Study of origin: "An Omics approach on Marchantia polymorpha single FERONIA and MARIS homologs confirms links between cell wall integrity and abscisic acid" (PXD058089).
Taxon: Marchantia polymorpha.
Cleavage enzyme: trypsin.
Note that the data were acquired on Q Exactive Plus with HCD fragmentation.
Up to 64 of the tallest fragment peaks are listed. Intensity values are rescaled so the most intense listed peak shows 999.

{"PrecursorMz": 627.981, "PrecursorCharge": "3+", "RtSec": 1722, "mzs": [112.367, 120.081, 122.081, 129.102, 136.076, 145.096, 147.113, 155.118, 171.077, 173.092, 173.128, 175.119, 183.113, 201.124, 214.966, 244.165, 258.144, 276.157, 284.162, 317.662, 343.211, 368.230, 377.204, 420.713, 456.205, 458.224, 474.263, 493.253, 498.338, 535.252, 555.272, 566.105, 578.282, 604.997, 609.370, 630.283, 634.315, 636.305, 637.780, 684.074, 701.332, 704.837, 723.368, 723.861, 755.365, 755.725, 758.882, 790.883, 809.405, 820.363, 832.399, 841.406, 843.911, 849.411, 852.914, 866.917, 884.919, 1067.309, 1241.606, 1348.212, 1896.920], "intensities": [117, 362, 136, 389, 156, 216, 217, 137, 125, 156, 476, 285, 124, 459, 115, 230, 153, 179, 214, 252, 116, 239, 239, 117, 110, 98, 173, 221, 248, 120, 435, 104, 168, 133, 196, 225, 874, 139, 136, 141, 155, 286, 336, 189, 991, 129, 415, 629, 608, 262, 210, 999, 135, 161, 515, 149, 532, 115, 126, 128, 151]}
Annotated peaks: y(1)-18 at 129.102 | y(1) at 147.113 | a(2) at 173.128 | b(2)-18 at 183.113 | b(2) at 201.124 | y(2)-18 at 258.144 | y(2) at 276.157 | b(3)-18 at 284.162 | y(3) at 377.204 | b(5) at 474.263 | b(12)-17^2 at 578.282 | y(13)^2 at 704.837 | y(14)-64^2 at 723.368 | y(14)^2 at 755.365 | y(15)-64^2 at 758.882 | y(15)^2 at 790.883 | y(16)-64^2 at 809.405 | y(16)-18^2 at 832.399 | y(16)^2 at 841.406 | y(17)^2 at 884.919 | b(13)-18 at 1241.606
First choice: LSTATTRPTEGGSM[+15.9949]VTEK
Confidence: strong, 90%
Not ruled out: -
PTMs: oxidation on M14
Molecular formula: C76H132N22O31S
Theoretical neutral mass: 1880.9150 Da
Intensity explained: 50%
Order taken from the database: T6-V15